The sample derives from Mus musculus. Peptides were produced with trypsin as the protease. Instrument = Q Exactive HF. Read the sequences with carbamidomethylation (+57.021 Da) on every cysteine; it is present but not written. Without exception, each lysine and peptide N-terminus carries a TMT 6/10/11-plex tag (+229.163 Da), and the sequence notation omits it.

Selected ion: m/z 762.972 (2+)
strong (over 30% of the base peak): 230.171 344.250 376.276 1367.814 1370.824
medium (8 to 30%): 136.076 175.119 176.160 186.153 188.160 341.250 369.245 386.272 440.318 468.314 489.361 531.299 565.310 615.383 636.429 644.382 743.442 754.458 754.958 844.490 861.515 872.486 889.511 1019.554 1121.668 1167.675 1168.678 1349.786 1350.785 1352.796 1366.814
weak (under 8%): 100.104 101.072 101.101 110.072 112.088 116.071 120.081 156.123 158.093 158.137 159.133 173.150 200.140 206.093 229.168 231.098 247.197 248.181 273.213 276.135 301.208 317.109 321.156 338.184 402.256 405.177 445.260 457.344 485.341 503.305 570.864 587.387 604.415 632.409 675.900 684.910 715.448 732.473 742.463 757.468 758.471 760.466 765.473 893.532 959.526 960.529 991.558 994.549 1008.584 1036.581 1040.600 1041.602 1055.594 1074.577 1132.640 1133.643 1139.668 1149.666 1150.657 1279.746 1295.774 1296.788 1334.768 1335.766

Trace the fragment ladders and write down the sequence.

The precursor at m/z 762.972, charge 2+, has a neutral mass of 1523.929 Da.

y ladder (C-terminus first), start = water + proton (19.018):
y1 376.276: +357.258 = K(+229.16)
y2 489.361: +113.085 = L/I
y3 636.429: +147.068 = F
y4 765.473: +129.044 = E
y5 893.532: +128.059 = Q
y6 1040.600: +147.068 = F
y7 1139.668: +99.068 = V
What is left from the last y ion to MH+: 385.27 = R with the terminal +229.16

b-ion ladder, read starting at the N-terminus, from a single proton (1.007):
b1 386.272: +385.265 = R with the terminal +229.16
b2 485.341: +99.069 = V
b3 632.409: +147.068 = F
b4 760.466: +128.057 = Q
b5 889.511: +129.045 = E
b6 1036.581: +147.070 = F
b7 1149.666: +113.085 = L/I
From the last b ion to the whole peptide (MH+, less water): 357.26 = K(+229.16)

The peptide RVFQEFIK is the match, with a theoretical mass of 1523.923 Da. Telling L from I takes more than these masses.

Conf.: 0.99
Interpreted peaks: 101.072 is Q immonium | 112.088 is R-17 immonium | 120.081 is F immonium | 230.171 is cleaved tag | 376.276 is y1 | 386.272 is b1 | 405.177 is int. FQE | 445.260 is b5^2 | 457.344 is a2 | 468.314 is b2-17 | 485.341 is b2 | 489.361 is y2 | 604.415 is a3 | 615.383 is b3-17 | 632.409 is b3 | 636.429 is y3 | 732.473 is a4 | 742.463 is b4-18 | 743.442 is b4-17 | 754.458 is prec-17^2 | 754.958 is prec-17^2 13C | 760.466 is b4 | 765.473 is y4 | 861.515 is a5 | 872.486 is b5-17 | 889.511 is b5 | 893.532 is y5 | 1008.584 is a6 | 1019.554 is b6-17 | 1036.581 is b6 | 1040.600 is y6 | 1041.602 is y6 13C | 1121.668 is a7 | 1132.640 is b7-17 | 1133.643 is b7-17 13C | 1139.668 is y7 | 1149.666 is b7